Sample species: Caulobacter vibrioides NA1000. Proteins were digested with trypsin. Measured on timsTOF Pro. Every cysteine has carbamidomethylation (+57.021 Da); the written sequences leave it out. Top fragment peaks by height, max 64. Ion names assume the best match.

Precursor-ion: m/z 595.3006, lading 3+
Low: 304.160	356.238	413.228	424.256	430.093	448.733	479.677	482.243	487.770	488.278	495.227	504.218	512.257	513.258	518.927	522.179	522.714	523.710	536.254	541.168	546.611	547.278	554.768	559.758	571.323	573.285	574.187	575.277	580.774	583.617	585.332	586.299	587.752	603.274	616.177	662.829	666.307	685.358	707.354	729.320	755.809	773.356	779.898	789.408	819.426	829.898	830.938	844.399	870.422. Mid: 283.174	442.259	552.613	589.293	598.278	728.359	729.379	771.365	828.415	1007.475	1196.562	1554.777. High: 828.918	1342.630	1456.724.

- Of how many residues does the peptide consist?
  It contains 16 residues.

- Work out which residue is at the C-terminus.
  R, arginine.

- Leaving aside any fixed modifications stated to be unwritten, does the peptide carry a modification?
  No reportable modification.

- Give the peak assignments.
  304.160 = y2, 424.256 = b5-H2O, 442.259 = b5, 448.733 = b9-H2O²⁺, 495.227 = y4-NH3, 512.257 = y4, 518.927 = y13³⁺, 552.613 = y14³⁺, 554.768 = y9²⁺, 571.323 = b6-H2O, 589.293 = precursor-H2O³⁺, 598.278 = y10²⁺, 728.359 = y12²⁺, 771.365 = y6, 828.415 = y14²⁺, 870.422 = y7, 1007.475 = y8, 1342.630 = y11, 1554.777 = y13

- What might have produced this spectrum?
  GATVLFSTHVMQHAER, high